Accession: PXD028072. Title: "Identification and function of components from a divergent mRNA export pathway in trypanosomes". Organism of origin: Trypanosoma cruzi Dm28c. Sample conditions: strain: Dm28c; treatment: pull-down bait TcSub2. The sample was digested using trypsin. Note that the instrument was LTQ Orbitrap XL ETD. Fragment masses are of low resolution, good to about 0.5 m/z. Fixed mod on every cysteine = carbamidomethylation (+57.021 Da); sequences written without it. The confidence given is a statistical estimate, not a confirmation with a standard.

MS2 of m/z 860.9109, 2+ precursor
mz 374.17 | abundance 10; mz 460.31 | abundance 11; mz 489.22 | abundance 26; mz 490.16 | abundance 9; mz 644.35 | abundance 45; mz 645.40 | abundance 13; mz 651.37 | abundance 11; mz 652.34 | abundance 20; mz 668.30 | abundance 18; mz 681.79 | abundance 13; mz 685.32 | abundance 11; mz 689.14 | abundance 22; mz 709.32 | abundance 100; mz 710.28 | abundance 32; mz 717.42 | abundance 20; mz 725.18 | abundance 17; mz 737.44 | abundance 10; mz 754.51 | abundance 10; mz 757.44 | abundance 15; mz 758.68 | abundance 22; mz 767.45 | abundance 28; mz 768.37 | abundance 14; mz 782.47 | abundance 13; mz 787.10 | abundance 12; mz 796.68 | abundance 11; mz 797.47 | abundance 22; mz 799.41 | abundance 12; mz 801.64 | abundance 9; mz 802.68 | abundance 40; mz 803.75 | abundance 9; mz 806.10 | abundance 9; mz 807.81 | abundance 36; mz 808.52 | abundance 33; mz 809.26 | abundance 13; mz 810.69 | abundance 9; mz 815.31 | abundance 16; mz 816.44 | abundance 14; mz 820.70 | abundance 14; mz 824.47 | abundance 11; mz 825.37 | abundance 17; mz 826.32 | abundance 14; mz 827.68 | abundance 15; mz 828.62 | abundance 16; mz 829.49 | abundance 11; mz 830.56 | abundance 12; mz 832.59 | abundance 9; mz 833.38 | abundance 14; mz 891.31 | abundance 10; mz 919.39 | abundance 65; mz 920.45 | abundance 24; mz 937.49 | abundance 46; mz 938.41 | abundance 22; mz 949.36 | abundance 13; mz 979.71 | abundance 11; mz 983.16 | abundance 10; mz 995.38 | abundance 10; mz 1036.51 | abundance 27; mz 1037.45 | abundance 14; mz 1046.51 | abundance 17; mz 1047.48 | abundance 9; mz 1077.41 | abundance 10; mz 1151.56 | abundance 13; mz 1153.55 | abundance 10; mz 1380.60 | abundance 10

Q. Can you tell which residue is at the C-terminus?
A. Arginine, i.e. R.

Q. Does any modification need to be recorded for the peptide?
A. Yes. To be listed: formylation on T8.

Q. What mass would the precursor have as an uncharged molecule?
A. 1719.807 Da = 2 × (m/z − 1.00728).

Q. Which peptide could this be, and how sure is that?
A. VLENNDVT(+27.99)VGYDAQR (90%)

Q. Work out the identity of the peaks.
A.
- 374.17: y3
- 489.22: y4
- 490.16: y4 13C
- 652.34: y5
- 668.30: b6-NH3
- 685.32: b6
- 709.32: y6
- 710.28: y6 13C
- 767.45: b7-NH3
- 768.37: b7-NH3 13C
- 808.52: y7
- 937.49: y8
- 938.41: y8 13C
- 1036.51: y9
- 1037.45: y9 13C
- 1151.56: y10

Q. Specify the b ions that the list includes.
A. b6.

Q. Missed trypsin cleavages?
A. Zero missed sites.

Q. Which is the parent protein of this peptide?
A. Chaperonin HSP60, mitochondrial (HSP60, Q95046), residues 482 to 496 (other genes whose proteins hold it: 17).

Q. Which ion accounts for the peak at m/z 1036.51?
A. m/z 1036.51 = y9; the last 9 residues (VTVGYDAQR), charge 1+.